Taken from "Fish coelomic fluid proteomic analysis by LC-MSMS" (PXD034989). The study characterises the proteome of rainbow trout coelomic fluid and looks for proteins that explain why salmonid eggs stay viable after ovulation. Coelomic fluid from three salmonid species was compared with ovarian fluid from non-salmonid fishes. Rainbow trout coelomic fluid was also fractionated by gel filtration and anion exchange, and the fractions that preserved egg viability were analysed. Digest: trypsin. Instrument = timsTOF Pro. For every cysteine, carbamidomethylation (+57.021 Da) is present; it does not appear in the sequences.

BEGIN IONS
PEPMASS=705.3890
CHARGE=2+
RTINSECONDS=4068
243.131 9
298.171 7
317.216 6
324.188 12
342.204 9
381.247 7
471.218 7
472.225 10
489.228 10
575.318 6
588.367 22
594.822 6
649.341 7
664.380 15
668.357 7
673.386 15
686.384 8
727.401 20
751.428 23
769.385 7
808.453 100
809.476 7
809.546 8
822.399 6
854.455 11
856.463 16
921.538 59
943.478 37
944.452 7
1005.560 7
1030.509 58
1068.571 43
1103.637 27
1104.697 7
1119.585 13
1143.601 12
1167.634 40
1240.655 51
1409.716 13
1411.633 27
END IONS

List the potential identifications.
EIVM(ox)LGYGTLVAK
P(correct): 99%
Other contenders: none in contention

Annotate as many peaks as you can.
b2 at 243.131; y3 at 317.216; b3-H2O at 324.188; b3 at 342.204; b4-H2O at 471.218; b4 at 489.228; y11-H2O++ at 575.318; y6 at 588.367; prec-CH4SO++ at 673.386; y7 at 751.428; y8 at 808.453; b7 at 822.399; y9 at 921.538; y10 at 1068.571; y11-CH4SO at 1103.637; y11 at 1167.634